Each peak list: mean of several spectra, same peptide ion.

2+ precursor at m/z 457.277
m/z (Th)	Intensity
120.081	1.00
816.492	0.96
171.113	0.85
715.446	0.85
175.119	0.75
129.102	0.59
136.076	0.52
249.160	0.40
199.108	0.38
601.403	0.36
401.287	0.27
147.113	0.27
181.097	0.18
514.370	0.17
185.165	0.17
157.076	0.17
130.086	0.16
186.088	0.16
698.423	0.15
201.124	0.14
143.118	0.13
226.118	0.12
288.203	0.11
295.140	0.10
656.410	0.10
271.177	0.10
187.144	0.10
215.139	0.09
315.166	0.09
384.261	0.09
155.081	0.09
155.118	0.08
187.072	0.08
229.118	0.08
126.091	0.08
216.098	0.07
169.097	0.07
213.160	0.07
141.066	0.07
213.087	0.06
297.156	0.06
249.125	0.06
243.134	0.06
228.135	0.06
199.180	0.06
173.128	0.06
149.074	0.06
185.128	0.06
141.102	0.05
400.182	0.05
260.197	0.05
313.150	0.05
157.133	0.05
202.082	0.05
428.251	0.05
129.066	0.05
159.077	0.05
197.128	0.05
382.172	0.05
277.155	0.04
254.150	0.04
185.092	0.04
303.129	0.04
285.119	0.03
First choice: PTNSILLR
Probability correct: 99%
Formula: C40H72N12O12
Theoretical neutral mass: 912.5393 Da
Explained intensity: 53%
Backbone bonds with an ion: 7 of 7
Taxon: Escherichia coli
Interpreted peaks:
171.113 → a2
173.128 → int(SI-28)
175.119 → y1
181.097 → b2-18
199.108 → b2
201.124 → int(SI)
202.082 → int(NS)
216.098 → int(TN)
271.177 → y2-17
285.119 → int(TNS-18)
288.203 → y2
295.140 → b3-18
297.156 → int(NSI-18)
303.129 → int(TNS)
313.150 → b3
315.166 → int(NSI)
382.172 → b4-18
384.261 → y3-17
400.182 → b4
401.287 → y3
428.251 → int(NSIL)
514.370 → y4
601.403 → y5
698.423 → y6-17
715.446 → y6
816.492 → y7

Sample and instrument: The sample analysed here came from Escherichia coli. The method of fragmentation was HCD.